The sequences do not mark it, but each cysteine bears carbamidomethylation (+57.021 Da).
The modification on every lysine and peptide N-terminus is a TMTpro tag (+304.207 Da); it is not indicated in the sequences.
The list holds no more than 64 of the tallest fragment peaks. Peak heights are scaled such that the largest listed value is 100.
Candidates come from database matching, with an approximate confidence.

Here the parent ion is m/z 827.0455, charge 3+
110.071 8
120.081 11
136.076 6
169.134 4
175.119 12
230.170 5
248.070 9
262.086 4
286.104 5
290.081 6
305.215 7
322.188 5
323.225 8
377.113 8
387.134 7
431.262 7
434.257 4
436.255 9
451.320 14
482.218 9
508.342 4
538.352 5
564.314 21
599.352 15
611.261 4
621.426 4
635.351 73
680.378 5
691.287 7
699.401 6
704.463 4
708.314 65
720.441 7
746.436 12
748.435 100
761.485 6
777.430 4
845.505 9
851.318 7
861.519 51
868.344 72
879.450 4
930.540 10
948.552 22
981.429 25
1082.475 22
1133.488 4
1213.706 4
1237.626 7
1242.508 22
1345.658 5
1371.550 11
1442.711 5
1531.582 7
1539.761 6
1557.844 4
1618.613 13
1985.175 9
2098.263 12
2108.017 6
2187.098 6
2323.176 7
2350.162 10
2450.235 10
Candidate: MQALISCECTICPECFR
Confidence: 99%
Competing matches: n/a
Modified residues: only the fixed ones
Chemical formula: C96[13C]7H168N26[15N]2O32S5
Monoisotopic mass: 2478.1159 Da
Explained intensity: 74%
Species: Rattus norvegicus
Order taken from the database: none
Fragment ions: 120.081 is imm. F, 175.119 is y1, 248.070 is SC internal, 262.086 is CT internal, 290.081 is CE internal, 305.215 is cleaved tag, 322.188 is y2, 377.113 is SCE internal, 387.134 is CPE internal, 436.255 is b1, 482.218 is y3, 564.314 is b2, 611.261 is y4, 635.351 is b3, 691.287 is y5-NH3, 708.314 is y5, 720.441 is a4, 748.435 is b4, 851.318 is y6-NH3, 861.519 is b5, 868.344 is y6, 930.540 is b6-H2O, 948.552 is b6, 981.429 is y7, 1082.475 is y8, 1237.626 is b8, 1242.508 is y9, 1371.550 is y10, 1531.582 is y11, 1618.613 is y12

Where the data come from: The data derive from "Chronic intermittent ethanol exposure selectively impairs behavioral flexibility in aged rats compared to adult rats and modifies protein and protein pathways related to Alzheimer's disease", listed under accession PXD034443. The origin of the sample is Rattus norvegicus. Conditions of this sample: material: hippocampus; time: young adult (8 weeks old at start); tmt mix: ethanol gavage and water gavage rats; fraction: 4. Enzyme used for proteolysis: trypsin. MS used: Q Exactive HF.